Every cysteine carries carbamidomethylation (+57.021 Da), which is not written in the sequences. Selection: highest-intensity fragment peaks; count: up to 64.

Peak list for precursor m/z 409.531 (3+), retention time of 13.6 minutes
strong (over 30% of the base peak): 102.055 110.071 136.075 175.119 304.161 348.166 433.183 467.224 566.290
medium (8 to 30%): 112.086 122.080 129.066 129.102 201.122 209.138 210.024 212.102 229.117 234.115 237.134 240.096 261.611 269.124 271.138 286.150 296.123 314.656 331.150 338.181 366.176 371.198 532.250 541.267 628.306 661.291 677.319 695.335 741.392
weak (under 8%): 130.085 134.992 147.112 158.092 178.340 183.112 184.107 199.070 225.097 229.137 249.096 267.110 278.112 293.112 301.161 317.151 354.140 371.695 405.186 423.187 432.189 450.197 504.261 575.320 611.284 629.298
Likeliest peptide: VSDMVEDLYR
Confidence: 80%
Measured neutral mass: 1225.571 Da
Interpreted peaks: 175.119 y1, 136.075 immonium Y, 433.183 b4, 566.290 y4, 102.055 immonium E, 348.166 y5++, 532.250 b5, 661.291 b6, 677.319 y5-H2O, 695.335 y5, 338.181 y2, 112.086 immonium R-NH3, 158.092 y1-NH3

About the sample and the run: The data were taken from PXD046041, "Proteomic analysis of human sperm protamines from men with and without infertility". organism=Homo sapiens. Sample details: material: sperm; extract: acid-extracted protamines, gel bands of protamine 1 and 2. Protein cleavage by trypsin. The experiment used Orbitrap Fusion Lumos as its mass spectrometer.